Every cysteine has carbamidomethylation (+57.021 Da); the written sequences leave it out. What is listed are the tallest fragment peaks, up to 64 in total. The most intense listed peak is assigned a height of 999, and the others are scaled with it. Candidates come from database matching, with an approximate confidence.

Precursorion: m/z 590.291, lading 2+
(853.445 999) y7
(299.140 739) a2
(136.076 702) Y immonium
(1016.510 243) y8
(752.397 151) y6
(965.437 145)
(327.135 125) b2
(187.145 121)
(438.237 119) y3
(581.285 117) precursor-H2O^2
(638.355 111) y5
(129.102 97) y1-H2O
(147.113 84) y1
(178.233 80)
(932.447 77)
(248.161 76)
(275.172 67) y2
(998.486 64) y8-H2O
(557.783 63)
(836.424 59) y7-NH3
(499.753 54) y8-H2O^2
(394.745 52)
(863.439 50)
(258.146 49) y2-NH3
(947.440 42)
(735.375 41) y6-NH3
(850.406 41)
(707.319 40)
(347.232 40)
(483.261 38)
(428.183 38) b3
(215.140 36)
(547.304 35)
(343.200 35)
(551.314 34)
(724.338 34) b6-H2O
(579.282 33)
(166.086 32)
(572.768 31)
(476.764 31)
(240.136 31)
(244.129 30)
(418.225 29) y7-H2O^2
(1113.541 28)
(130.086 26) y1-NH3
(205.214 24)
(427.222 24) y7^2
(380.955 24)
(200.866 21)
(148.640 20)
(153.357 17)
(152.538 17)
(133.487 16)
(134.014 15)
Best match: YYTNSLYQK
ID confidence: almost certain, 99%
PTMs: none | Intensity explained: 74% | Bonds covered: 7 of 8 | Residues the ladder does not order: S5-L6

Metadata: The proteins were cleaved with trypsin. The instrument was Orbitrap Fusion Lumos, and the fragmentation method was HCD.